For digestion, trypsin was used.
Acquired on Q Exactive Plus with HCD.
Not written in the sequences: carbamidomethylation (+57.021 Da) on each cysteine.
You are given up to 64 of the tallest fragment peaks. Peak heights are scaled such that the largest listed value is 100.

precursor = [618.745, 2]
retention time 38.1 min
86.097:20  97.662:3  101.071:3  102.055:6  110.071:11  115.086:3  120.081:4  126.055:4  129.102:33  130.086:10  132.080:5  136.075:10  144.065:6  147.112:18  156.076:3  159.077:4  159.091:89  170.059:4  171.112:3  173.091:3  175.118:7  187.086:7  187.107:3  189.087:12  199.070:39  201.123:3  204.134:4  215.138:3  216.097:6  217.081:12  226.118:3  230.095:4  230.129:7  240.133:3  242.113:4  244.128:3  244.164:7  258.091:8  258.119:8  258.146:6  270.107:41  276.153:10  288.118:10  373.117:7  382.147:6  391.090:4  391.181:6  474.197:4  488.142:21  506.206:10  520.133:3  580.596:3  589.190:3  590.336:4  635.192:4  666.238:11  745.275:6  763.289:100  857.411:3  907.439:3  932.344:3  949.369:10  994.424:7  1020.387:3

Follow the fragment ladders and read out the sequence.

Given a precursor m/z of 618.745 and a charge of 2+, the neutral mass equals 1235.475 Da.

Reading the y ions from the C-terminus, with water plus a proton (19.018) as the start:
y1 147.112: +128.094 = K
y2 276.153: +129.041 = E
y3 391.181: +115.028 = D
y4 506.206: +115.025 = possibly D
y5 666.238: +160.032 = C(+57.02)
y6 763.289: +97.051 = P
y7 949.369: +186.080 = W
Delta mass, final y ion to intact peptide (MH+): 287.11 = tentatively T + W, order unknown

The b-ion series, read from the N-terminus, with a start of 1.007 (one proton):
b2 217.081: +216.074 = tentatively D + T, or E + S, order unknown
b3 288.118: +71.037 = A
b4 474.197: +186.079 = W

The steps fix {216.074}AWPC{115.025}DEK, where a mass stands for residues that they leave open.

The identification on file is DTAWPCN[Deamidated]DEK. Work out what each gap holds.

216.074 Da is DT, whose residues add up to 216.075.
115.025 Da is N[Deamidated], whose residues add up to 115.027.
Whole peptide: calculated 1235.476 Da, measured 1235.475.

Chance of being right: 99%
Identified fragments:
imm E	102.055
y1-H2O	129.102
y1-NH3	130.086
y1	147.112
imm W	159.091
int. TA	173.091
a2	189.087
b2-H2O	199.070
b2	217.081
int. PC-CO	230.095
int. PC	258.091
y2-H2O	258.146
b3-H2O	270.107
y2	276.153
b3	288.118
int. PCN[Deamidated]	373.117
y6²⁺	382.147
int. CN[Deamidated]D	391.090
y3	391.181
b4	474.197
int. PCN[Deamidated]D	488.142
y4	506.206
int. CN[Deamidated]DE	520.133
y5	666.238
y6-H2O	745.275
y6	763.289
y7-NH3	932.344
y7	949.369